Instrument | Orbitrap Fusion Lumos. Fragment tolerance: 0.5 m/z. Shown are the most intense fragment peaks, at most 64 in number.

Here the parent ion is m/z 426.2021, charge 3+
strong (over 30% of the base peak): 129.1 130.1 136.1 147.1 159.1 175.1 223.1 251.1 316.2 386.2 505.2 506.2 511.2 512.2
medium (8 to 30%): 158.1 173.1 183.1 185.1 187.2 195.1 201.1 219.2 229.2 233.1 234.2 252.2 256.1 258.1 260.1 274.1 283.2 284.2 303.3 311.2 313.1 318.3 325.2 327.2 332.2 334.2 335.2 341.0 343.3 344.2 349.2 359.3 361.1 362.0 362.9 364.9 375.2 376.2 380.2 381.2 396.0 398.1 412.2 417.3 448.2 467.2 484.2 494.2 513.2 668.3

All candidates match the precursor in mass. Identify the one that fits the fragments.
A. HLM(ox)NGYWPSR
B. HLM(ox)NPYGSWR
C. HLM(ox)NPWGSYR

B, which is HLM(ox)NPYGSWR.

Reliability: 99%
Fragment matches: 136.1 Y immonium | 158.1 y1-NH3 | 159.1 W immonium | 175.1 y1 | 223.1 a2 | 233.1 b2-H2O | 251.1 b2 | 344.2 y2-NH3 | 361.1 y2 | 380.2 b3-H2O | 398.1 b3 | 448.2 y3 | 494.2 b4-H2O | 505.2 y4 | 506.2 y4 M+1 | 512.2 b4 | 513.2 b4 M+1 | 668.3 y5